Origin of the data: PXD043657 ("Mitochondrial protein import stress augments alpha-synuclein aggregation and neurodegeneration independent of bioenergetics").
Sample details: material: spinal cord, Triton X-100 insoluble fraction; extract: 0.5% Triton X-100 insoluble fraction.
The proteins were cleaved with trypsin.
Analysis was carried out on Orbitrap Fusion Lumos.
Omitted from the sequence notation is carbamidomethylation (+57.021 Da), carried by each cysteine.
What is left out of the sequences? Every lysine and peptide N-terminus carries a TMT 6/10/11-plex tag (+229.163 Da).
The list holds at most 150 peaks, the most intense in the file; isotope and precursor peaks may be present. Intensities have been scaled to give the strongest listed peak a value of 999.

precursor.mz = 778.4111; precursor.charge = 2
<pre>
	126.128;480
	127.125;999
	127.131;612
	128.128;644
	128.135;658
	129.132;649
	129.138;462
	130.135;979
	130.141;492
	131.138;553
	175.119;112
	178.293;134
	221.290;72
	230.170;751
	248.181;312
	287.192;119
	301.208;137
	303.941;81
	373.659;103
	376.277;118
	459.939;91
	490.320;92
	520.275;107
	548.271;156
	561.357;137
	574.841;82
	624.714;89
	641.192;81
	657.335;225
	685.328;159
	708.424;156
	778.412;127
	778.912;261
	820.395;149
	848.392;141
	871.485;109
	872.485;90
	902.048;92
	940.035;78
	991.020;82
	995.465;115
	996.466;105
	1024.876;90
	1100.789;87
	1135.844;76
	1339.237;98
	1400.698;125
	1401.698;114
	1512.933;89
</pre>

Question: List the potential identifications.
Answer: GTCHYFANK
How sure: very high, 99%

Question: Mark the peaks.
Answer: reporter (126.128), reporter (127.125), reporter (127.131), reporter (128.128), reporter (128.135), reporter (129.132), reporter (129.138), reporter (130.135), reporter (130.141), reporter (131.138), cleaved tag (230.170), b1 (287.192), y1 (376.277), y2 (490.320), a3 (520.275), b3 (548.271), y3 (561.357), a4 (657.335), b4 (685.328), y4 (708.424), prec^2 (778.412), a5 (820.395), b5 (848.392), y5 (871.485), y5 M+1 (872.485), b6 (995.465), b6 M+1 (996.466)

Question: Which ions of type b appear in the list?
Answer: b1, b3, b4, b5 and b6.

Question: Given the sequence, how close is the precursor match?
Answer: Calculated m/z 778.4082 implies an error of +3.7 ppm.

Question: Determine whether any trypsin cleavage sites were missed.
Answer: It has none.

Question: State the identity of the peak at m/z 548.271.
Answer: The identity of the m/z 548.271 peak is b3: the first 3 residues (GTC), charge 1+.